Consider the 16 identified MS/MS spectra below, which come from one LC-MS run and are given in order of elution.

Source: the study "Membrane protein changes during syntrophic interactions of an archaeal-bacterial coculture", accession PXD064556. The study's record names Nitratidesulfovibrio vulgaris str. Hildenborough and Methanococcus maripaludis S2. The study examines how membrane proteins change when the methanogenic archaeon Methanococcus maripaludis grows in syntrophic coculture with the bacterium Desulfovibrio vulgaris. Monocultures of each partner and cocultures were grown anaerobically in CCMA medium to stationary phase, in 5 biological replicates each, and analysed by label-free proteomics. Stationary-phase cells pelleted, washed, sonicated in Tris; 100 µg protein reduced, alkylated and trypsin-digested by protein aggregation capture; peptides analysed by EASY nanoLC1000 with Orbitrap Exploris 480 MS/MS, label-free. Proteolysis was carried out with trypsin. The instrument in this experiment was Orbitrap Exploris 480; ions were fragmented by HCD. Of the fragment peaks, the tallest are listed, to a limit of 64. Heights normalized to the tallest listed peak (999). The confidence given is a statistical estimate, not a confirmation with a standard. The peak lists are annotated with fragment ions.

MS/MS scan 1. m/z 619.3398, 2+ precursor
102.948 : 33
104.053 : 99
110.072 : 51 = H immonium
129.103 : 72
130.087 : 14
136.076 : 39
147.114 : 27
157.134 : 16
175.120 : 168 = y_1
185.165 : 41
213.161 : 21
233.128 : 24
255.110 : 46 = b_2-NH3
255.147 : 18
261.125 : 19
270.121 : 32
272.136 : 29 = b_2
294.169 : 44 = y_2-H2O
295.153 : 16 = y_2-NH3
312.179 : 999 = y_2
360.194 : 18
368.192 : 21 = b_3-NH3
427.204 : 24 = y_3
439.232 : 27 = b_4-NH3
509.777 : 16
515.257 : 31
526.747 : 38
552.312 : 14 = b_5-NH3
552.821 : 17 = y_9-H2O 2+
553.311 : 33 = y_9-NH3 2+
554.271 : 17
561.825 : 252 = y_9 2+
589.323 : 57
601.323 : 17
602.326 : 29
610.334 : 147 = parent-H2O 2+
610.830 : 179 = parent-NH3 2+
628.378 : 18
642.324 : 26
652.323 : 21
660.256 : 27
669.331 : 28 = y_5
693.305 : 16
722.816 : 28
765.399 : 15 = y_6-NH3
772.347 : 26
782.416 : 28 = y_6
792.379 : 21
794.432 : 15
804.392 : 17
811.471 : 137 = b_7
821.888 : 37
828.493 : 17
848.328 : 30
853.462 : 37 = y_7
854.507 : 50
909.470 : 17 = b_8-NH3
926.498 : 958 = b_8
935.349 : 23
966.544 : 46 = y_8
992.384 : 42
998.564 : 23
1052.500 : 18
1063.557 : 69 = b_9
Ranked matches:
#1 DRLALLEDHR (0.99)
Precursor mass error: +6.1 ppm

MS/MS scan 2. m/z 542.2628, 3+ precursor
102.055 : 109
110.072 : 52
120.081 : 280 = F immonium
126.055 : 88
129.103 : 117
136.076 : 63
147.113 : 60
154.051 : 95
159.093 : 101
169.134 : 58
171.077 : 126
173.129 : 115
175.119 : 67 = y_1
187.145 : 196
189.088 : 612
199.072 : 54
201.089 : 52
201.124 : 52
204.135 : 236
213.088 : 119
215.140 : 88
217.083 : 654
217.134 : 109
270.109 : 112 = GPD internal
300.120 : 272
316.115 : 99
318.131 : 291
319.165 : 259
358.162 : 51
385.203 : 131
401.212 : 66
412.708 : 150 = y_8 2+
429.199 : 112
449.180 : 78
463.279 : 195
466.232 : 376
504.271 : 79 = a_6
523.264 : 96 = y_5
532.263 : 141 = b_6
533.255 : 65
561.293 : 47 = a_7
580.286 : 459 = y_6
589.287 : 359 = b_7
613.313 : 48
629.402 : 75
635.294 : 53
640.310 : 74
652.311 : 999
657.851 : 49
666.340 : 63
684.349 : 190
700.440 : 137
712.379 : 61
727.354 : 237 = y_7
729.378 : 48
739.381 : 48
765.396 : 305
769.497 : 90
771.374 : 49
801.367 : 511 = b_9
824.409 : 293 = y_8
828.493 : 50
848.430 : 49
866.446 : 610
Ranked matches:
#1 RGGGGFGPDPFGGFSGR (0.99)
Precursor mass error: +7.6 ppm
Probably co-isolated: SETIWFDGK (2+), giving 147.11 [y_1], 204.14 [y_2], 217.08 [b_2], 318.13 [b_3], 466.23 [y_4], 652.31 [y_5], 765.40 [y_6], 866.45 [y_7]

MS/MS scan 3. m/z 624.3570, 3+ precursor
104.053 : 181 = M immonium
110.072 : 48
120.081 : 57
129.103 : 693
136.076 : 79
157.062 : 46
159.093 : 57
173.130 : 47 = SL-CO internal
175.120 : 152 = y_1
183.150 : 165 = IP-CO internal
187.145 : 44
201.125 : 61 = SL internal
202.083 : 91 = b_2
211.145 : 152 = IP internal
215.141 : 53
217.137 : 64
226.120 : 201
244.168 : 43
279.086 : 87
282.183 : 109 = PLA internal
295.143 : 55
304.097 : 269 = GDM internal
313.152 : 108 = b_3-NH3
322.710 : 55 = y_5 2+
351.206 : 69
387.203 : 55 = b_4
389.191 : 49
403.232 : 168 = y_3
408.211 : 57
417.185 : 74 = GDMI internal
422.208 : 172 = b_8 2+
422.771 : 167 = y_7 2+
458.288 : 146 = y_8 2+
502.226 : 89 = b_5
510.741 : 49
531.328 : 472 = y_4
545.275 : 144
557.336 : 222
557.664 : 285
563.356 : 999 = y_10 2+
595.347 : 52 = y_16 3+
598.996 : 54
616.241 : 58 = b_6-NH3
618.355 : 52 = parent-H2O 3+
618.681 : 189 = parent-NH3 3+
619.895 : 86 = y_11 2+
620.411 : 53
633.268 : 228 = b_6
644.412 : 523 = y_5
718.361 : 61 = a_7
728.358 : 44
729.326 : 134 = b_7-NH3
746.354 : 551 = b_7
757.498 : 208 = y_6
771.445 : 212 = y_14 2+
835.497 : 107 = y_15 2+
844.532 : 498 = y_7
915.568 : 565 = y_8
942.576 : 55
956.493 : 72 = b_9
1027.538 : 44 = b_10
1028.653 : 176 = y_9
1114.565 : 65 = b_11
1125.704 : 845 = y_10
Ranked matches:
#1 SNKGDMIPLASLIKVER (0.99)
Precursor mass error: +7.8 ppm

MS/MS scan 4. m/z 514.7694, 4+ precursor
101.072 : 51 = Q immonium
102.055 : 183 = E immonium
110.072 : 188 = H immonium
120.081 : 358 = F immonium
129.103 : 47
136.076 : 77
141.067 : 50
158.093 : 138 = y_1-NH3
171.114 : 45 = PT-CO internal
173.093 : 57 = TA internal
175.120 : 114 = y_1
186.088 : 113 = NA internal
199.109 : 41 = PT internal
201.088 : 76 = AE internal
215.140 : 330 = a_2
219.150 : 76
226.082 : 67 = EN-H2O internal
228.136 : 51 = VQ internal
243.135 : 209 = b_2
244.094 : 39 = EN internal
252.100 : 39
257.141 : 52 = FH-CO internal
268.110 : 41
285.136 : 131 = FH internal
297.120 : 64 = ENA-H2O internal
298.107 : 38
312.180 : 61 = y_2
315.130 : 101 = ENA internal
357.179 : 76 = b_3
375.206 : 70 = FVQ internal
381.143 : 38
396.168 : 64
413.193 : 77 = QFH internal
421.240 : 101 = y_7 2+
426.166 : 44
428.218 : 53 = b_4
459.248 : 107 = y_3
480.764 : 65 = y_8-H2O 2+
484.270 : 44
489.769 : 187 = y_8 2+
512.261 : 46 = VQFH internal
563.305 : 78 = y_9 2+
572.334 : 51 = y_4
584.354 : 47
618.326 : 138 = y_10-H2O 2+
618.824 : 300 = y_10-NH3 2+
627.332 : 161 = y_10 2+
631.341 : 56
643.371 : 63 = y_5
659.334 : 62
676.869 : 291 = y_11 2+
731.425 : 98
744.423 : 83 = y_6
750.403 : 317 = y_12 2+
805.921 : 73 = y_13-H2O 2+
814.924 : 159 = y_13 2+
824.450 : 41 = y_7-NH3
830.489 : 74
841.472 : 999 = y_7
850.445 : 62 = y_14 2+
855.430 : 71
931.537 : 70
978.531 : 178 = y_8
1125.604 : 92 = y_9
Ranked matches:
#1 IENAEFVQFHPTALFHR (0.99)
Precursor mass error: +7.7 ppm

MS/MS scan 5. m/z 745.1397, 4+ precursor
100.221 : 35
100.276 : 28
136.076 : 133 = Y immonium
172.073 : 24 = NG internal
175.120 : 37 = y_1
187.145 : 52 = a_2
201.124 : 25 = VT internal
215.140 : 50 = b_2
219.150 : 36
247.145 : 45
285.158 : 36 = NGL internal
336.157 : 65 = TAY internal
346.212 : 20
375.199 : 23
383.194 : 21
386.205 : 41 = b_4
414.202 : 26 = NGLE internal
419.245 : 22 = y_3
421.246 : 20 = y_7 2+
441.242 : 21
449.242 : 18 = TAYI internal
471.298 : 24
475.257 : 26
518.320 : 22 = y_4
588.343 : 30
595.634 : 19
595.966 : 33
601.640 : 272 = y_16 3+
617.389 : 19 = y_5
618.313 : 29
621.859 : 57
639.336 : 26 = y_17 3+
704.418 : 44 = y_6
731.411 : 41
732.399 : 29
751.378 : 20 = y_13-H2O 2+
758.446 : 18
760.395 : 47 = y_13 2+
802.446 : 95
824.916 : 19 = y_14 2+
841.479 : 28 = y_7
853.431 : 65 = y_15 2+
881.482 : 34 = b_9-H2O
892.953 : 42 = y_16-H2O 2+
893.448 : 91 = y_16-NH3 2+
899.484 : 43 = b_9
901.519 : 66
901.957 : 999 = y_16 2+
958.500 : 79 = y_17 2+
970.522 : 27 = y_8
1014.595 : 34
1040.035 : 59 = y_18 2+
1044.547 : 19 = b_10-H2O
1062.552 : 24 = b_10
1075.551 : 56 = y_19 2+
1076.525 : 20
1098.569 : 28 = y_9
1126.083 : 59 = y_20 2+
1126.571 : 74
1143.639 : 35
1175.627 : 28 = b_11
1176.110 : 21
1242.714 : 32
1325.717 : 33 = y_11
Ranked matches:
#1 LTNGLEVTAYIPGEGHNLQEHSVVMIR (0.99)
Precursor mass error: +5.7 ppm
Probably co-isolated: FVVELVALKDAER (2+), giving 247.15 [b_2], 346.21 [b_3], 375.20 [y_3], 475.26 [b_4], 588.34 [b_5], 731.41 [y_6], 758.45 [b_7], 802.45 [y_7], 901.52 [y_8], 1014.60 [y_9], 1143.64 [y_10], 1242.71 [y_11]

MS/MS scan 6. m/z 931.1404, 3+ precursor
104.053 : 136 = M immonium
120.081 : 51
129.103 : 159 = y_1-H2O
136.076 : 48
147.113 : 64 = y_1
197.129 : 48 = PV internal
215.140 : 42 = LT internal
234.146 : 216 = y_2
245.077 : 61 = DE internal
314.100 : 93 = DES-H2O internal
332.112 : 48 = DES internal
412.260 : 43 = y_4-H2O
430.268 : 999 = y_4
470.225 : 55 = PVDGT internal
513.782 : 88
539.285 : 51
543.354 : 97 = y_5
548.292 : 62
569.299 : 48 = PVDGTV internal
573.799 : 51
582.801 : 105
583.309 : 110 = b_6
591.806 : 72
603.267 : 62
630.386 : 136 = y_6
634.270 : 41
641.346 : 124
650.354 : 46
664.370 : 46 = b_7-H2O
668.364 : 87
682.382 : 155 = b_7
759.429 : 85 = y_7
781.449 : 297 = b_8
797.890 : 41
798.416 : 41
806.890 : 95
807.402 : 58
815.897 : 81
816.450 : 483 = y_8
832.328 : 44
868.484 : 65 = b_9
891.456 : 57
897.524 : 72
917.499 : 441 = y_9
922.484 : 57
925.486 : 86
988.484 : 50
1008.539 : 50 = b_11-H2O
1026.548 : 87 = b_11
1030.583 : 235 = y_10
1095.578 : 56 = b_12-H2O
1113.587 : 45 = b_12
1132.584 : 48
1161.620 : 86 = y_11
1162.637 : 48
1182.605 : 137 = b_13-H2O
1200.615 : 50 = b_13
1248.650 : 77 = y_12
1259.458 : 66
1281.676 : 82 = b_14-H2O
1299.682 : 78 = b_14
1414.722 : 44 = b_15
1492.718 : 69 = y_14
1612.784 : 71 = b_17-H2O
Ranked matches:
#1 IPVDGTVVSGTSSVDESMLTGESLPVSK (0.95)
Precursor mass error: +5.3 ppm

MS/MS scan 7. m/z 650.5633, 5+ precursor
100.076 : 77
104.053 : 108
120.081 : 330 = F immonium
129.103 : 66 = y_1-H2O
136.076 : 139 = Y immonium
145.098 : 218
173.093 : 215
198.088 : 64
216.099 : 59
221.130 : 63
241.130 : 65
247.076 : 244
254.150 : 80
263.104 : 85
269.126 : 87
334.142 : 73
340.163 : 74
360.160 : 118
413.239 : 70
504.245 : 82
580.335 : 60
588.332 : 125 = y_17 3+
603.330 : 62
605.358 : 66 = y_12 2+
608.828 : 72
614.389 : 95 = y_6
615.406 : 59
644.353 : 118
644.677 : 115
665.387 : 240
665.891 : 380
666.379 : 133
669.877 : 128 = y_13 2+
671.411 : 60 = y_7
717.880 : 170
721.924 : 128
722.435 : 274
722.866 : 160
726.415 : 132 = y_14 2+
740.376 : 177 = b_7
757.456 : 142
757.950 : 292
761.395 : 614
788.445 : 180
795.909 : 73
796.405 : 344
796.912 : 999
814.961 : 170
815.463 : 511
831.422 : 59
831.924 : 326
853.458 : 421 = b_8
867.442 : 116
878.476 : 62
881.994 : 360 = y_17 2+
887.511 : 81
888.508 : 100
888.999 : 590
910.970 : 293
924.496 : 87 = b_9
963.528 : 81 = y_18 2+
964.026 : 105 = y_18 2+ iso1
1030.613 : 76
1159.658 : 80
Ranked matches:
#1 ALGHVDFLAQGTLYPDVIESVSHKGPSAVIK (0.90)
Precursor mass error: +17.2 ppm
Probably co-isolated: MDIASSMTDLVGKTPMVR (3+), giving 247.08 [b_2], 360.16 [b_3], 603.33 [y_5], 788.45 [y_7], 887.51 [y_8]

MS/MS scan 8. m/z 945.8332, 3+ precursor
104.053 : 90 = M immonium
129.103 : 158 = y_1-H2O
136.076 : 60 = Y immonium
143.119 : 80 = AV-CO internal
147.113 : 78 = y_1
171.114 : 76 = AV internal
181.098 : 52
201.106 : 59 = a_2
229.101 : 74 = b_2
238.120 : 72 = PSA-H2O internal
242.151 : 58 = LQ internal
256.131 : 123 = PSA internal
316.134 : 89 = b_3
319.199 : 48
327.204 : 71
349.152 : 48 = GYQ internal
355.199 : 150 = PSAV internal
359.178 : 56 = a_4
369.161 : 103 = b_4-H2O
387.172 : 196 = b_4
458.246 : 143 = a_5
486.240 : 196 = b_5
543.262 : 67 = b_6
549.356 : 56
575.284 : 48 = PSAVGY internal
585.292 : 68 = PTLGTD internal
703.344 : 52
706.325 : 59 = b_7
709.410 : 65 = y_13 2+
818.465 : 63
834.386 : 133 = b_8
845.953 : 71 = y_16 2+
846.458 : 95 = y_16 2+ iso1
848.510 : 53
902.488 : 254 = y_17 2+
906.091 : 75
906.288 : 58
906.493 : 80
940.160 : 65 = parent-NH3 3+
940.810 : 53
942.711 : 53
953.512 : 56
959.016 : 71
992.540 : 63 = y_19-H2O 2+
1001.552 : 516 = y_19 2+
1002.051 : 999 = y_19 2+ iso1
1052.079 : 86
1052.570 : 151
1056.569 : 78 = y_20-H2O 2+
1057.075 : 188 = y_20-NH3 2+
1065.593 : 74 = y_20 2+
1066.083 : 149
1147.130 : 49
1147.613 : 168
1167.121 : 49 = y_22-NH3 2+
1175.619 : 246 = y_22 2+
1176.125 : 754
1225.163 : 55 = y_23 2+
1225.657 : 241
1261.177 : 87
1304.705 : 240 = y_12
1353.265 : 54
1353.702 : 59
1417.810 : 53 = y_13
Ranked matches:
#1 MPSAVGYQPTLGTDLGALQERITSTTK (0.90)
Precursor mass error: +10.3 ppm

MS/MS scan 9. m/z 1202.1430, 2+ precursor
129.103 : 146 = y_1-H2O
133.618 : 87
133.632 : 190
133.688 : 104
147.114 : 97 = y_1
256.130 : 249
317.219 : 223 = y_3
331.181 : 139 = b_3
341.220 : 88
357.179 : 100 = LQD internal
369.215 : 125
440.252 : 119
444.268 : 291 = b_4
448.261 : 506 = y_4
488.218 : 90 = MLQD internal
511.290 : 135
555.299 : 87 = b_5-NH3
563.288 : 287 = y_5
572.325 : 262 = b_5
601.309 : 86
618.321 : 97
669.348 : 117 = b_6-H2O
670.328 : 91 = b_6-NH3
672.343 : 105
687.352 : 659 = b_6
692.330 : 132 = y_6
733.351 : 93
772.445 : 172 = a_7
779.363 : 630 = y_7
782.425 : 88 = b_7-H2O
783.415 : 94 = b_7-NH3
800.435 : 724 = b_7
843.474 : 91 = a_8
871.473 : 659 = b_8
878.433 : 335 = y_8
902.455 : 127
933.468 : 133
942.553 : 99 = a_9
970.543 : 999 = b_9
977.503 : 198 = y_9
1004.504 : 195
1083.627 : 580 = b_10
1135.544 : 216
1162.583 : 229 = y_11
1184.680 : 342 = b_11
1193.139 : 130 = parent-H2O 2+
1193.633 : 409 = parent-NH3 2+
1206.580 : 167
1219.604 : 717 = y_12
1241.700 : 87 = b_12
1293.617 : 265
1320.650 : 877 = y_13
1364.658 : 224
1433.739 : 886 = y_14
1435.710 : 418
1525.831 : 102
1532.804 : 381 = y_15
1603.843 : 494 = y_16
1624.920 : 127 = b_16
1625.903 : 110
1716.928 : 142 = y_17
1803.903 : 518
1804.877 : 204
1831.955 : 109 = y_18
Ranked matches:
#1 KAMLQDIAVLTGGQVVSEDMGIK (0.99)
Precursor mass error: +6.9 ppm

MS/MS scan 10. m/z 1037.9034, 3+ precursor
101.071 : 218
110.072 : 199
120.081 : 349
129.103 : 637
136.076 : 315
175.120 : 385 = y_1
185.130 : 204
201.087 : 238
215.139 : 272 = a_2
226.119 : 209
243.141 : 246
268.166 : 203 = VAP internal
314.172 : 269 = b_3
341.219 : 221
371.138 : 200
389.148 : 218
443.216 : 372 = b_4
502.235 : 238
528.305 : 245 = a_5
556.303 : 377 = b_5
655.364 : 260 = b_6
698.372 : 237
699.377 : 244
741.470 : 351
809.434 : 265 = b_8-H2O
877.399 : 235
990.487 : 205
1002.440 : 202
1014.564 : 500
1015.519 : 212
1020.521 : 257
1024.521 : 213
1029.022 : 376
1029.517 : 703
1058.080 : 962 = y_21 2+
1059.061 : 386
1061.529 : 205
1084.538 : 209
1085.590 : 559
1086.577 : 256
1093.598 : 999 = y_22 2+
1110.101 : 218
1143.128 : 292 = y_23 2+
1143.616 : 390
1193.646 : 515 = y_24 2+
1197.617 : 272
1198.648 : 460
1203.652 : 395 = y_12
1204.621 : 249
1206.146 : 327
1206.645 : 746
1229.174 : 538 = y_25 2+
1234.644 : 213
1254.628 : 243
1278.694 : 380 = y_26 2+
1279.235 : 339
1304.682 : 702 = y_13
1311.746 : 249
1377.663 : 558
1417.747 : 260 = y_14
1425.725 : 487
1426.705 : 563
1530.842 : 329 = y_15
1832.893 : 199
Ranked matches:
#1 ELAELVATVAPSEATVLITGESGTGKELVAR (0.90)
Precursor mass error: +5.6 ppm

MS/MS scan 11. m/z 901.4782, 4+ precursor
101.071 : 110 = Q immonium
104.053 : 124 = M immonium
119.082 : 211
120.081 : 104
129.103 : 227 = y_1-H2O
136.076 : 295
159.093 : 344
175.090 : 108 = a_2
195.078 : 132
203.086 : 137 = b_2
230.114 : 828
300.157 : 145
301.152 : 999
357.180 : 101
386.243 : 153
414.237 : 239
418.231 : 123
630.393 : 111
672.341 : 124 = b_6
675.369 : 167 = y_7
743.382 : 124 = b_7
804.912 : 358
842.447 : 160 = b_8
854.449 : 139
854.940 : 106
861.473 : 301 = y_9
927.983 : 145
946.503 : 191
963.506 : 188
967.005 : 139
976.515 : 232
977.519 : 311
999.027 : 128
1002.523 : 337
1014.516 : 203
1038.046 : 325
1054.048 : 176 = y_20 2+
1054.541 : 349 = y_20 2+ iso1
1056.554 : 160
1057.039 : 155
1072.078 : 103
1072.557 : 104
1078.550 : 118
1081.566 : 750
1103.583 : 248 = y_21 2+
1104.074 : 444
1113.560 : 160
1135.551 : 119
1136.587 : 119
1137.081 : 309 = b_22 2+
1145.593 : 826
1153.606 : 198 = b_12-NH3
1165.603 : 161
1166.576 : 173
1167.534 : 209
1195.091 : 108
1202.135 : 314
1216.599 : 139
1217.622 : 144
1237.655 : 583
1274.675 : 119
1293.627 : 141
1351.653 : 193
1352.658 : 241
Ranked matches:
#1 AMLQDIAVLTGGQVVSEDM(ox)GIKLENISVADLGTAK (0.90)
Precursor mass error: +7.0 ppm

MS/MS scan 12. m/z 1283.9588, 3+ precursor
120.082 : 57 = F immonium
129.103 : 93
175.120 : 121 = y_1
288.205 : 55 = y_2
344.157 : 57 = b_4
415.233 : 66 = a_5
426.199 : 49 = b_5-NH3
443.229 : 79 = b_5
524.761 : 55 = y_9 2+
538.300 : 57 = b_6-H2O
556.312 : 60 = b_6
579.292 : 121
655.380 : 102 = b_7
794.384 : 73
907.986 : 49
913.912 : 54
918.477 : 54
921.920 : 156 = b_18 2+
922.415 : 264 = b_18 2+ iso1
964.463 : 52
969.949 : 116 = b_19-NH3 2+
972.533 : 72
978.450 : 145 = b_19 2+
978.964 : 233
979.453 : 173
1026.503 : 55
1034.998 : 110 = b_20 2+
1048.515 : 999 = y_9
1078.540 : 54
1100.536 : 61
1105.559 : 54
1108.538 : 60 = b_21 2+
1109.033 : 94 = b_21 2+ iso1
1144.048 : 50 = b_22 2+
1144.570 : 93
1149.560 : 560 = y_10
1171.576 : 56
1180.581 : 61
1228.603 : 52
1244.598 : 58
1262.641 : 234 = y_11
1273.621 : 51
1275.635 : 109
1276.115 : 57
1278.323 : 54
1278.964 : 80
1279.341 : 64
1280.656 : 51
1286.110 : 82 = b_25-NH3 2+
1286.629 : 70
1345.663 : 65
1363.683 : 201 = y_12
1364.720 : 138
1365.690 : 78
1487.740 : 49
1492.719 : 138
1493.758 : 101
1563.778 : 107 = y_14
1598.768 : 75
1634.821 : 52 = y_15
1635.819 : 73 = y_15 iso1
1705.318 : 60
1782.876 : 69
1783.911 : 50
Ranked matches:
#1 TGQGVLVADDADRENEGDLIFAAETLTPAQMAMMIR (0.90)
Precursor mass error: +4.2 ppm

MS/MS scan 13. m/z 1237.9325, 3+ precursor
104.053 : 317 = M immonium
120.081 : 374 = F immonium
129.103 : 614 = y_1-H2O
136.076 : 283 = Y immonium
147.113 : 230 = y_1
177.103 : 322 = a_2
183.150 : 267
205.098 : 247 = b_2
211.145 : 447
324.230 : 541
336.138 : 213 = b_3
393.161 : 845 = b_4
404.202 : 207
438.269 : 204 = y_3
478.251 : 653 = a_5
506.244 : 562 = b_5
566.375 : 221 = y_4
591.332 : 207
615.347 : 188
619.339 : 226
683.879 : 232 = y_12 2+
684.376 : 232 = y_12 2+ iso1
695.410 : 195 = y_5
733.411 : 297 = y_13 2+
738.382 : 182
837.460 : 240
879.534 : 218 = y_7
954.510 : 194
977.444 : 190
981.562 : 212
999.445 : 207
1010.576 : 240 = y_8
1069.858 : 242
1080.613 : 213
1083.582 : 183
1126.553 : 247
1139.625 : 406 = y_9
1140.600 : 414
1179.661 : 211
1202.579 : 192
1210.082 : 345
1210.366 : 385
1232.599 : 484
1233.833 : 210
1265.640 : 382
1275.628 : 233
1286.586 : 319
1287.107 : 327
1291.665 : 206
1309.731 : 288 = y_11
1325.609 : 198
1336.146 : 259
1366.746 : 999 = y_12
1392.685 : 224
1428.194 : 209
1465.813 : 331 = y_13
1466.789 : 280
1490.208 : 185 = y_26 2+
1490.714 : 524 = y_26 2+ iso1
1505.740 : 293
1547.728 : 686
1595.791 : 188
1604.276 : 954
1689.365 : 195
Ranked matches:
#1 GFMGILNGDYDHLAEGDFYMVGGIEMALEKYKK (0.99)
Precursor mass error: +8.0 ppm

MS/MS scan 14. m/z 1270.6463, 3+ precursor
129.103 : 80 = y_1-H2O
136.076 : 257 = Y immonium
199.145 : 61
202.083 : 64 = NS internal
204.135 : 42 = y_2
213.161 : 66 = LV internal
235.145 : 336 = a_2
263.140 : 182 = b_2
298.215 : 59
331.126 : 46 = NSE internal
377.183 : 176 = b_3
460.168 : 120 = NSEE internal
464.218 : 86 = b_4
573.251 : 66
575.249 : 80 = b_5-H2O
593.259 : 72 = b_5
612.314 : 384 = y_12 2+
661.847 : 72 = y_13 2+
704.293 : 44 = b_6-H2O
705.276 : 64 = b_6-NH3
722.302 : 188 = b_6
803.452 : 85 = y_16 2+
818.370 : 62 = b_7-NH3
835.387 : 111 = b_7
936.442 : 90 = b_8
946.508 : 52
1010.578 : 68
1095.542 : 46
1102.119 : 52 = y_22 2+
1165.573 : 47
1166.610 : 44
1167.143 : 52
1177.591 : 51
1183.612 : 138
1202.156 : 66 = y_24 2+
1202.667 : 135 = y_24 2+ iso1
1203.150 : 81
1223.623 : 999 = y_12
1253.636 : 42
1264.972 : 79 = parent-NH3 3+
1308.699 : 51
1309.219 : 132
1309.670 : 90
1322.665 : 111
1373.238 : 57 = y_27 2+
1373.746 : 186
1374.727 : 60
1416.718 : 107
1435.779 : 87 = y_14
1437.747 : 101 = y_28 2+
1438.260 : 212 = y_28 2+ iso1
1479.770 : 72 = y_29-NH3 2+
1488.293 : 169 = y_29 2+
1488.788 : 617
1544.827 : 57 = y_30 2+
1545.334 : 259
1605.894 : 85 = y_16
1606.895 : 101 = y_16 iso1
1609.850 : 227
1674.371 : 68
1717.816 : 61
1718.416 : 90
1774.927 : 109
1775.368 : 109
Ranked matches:
#1 YVNSEEITEENVAEALKGLDGILVPGGFGYRGVEGK (0.90)
Precursor mass error: +0.3 ppm

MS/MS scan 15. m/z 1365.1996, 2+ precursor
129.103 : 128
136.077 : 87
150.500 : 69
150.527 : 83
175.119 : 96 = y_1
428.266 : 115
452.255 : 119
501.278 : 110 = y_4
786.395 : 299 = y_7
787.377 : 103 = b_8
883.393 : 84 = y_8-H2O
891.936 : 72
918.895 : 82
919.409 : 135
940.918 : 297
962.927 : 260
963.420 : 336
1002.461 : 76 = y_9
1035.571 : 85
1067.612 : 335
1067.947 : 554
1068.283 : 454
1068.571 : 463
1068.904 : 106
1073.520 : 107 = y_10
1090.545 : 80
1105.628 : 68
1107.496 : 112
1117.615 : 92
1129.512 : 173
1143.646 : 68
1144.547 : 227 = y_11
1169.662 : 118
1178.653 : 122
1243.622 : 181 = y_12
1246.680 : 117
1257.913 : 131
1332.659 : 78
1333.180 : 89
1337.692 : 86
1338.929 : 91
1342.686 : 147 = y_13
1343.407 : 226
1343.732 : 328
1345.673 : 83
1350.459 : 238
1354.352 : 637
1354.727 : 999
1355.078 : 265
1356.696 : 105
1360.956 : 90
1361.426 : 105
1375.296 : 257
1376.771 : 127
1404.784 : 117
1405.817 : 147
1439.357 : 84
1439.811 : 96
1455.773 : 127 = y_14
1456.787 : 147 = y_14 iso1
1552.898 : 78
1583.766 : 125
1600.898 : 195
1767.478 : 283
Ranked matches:
#1 NMITGAAQMDGAIIVVAATDGPMPQTR (0.90)
Precursor mass error: +18.3 ppm

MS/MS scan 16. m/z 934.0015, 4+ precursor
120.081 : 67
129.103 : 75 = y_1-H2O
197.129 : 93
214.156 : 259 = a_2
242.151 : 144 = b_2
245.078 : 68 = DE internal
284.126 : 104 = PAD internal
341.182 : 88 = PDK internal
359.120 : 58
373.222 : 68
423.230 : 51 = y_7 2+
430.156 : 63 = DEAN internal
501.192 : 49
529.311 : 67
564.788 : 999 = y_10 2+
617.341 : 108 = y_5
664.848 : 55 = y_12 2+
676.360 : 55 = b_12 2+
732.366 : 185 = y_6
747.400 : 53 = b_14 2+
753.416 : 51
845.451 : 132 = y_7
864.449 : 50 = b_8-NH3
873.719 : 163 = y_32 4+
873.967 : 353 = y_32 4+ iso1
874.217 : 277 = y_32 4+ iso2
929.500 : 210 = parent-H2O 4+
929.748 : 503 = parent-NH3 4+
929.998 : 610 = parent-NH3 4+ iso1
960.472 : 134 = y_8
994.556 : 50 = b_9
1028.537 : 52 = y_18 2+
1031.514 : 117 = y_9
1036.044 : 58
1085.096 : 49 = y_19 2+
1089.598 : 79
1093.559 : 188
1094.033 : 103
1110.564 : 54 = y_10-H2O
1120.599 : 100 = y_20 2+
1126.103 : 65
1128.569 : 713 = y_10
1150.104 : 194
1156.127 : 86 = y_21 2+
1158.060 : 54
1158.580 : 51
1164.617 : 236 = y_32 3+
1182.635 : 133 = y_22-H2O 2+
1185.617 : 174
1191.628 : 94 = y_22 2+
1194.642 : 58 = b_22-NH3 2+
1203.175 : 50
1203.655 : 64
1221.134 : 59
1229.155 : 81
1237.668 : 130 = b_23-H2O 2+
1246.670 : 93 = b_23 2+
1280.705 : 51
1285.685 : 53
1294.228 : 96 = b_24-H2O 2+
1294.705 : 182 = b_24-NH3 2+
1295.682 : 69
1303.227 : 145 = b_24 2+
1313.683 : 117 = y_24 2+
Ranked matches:
#1 QLPDKAIDLIDEAAALIRTEIDSLPADLDEANRK (0.90)
Precursor mass error: +5.0 ppm